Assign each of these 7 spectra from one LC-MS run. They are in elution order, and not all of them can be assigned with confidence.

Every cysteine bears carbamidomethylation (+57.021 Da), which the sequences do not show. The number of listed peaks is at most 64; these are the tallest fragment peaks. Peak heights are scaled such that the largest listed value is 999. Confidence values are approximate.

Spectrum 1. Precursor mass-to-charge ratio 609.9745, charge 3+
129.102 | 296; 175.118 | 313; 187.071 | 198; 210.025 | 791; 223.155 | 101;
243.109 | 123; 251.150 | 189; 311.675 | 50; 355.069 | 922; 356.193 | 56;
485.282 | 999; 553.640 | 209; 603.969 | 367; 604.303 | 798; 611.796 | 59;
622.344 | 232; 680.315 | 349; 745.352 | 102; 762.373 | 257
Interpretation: QNIIHIEGDADHPVNR
Match probability: 0.90
What each peak is: 175.118 [y1]; 485.282 [y4]; 622.344 [y5]; 311.675 [y5++]; 611.796 [y11++]; 680.315 [y12++]; 243.109 [b2]; 356.193 [b3]; 603.969 [precursor-H2O+++]; 604.303 [precursor-NH3+++]; 187.071 [int EG]; 223.155 [int IH-CO]; 251.150 [int IH]

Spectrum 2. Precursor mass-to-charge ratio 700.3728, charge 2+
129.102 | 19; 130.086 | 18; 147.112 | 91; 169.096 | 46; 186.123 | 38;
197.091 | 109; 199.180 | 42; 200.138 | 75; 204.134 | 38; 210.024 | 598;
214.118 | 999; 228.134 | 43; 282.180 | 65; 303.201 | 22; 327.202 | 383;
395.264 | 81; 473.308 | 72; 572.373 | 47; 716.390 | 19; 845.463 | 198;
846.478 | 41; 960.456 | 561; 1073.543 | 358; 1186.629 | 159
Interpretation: VNLLDENNELVK
Match probability: 0.90
What each peak is: 147.112 [y1]; 716.390 [y6]; 960.456 [y8]; 1073.543 [y9]; 1186.629 [y10]; 214.118 [b2]; 327.202 [b3]; 129.102 [y1-H2O]; 130.086 [y1-NH3]; 197.091 [b2-NH3]; 186.123 [a2]; 200.138 [int NL-CO]; 228.134 [int NL]

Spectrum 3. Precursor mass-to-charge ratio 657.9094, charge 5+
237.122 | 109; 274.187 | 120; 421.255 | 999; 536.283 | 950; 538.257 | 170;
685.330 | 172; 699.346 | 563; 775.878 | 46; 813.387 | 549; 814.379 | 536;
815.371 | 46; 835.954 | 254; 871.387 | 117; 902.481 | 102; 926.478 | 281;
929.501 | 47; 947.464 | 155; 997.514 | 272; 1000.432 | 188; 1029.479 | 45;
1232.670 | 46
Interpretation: TAIHDFEGEQTYSEKPGHNFALNYDFVR
Match probability: 0.90
What each peak is: 274.187 [y2]; 421.255 [y3]; 536.283 [y4]; 699.346 [y5]; 813.387 [y6]; 926.478 [y7]; 997.514 [y8]; 947.464 [y16++]; 538.257 [b5]; 685.330 [b6]; 814.379 [b7]; 871.387 [b8]; 1000.432 [b9]

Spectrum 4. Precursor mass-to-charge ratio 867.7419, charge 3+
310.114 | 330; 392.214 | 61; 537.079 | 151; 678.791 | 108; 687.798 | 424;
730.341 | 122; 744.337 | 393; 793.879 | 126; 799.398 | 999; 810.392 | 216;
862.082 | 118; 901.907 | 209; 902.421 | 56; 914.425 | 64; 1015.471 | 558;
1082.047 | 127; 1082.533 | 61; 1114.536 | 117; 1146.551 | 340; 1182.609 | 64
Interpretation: DGHEDYIRETTGLVTDPYFSGTK
Match probability: 0.90
What each peak is: 392.214 [y4]; 799.398 [y7]; 914.425 [y8]; 1015.471 [y9]; 1114.536 [y10]; 1146.551 [y20++]; 810.392 [y21+++]; 310.114 [b3]; 687.798 [b12++]; 744.337 [b13++]; 793.879 [b14++]; 901.907 [b16++]; 678.791 [b12-H2O++]

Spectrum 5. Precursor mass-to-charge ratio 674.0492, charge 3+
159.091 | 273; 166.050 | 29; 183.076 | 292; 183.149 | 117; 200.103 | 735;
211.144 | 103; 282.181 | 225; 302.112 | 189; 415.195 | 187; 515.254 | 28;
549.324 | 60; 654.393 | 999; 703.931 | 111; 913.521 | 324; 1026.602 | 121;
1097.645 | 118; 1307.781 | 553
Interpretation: AQIDWVPLAIGAVRPTQGK
Match probability: 0.65
Competing matches: AQIDWVPLALGAVRPTQGK, probability 0.25
Leucine and isoleucine cannot be told apart here.
What each peak is, assuming the first: 913.521 [y9]; 1026.602 [y10]; 1097.645 [y11]; 549.324 [y11++]; 1307.781 [y13]; 654.393 [y13++]; 703.931 [y14++]; 200.103 [b2]; 183.076 [b2-NH3]; 183.149 [int PL-CO]; 211.144 [int PL]; 282.181 [int PLA]; 302.112 [int DW]; 415.195 [int IDW]; 159.091 [immonium W]

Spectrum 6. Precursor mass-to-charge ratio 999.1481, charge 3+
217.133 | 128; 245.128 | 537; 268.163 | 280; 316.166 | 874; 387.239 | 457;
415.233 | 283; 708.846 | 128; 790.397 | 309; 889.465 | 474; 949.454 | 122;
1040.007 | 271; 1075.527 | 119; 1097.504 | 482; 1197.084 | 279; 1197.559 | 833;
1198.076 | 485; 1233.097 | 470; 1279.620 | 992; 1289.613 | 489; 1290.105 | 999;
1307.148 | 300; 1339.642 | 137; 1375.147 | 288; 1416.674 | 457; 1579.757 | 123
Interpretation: YPAVNASIDGTDIVYHGFADVGVAVSSDR
Match probability: 0.60
What each peak is: 790.397 [y8]; 889.465 [y9]; 1075.527 [y11]; 1279.620 [y13]; 708.846 [y14++]; 1416.674 [b14]; 1579.757 [b15]; 268.163 [int PAV]

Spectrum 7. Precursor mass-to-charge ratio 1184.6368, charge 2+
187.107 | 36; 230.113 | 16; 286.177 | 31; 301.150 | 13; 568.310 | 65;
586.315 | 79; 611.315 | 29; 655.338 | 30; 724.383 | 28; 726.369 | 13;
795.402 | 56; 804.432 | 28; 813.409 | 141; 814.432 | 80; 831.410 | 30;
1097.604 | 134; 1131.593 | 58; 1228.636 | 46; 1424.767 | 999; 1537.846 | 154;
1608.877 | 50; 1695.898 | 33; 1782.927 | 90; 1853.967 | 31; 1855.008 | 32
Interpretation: SVVTQASSAIPVMPLYLSMVFK
Match probability: 0.99
What each peak is: 611.315 [y5]; 1097.604 [y9]; 1228.636 [y10]; 1424.767 [y12]; 1537.846 [y13]; 1608.877 [y14]; 1695.898 [y15]; 1782.927 [y16]; 1853.967 [y17]; 187.107 [b2]; 286.177 [b3]; 586.315 [b6]; 831.410 [b9]; 568.310 [b6-H2O]; 655.338 [b7-H2O]; 813.409 [b9-H2O]; 230.113 [int TQ]; 301.150 [int TQA]

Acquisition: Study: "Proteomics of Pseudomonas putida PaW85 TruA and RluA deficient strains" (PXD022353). The sample was sourced from Pseudomonas putida KT2440. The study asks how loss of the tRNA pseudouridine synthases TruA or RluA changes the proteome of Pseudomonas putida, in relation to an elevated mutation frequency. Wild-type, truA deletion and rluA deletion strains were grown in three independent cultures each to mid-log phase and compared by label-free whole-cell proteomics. The digestion used trypsin. Spectra from LTQ Orbitrap XL.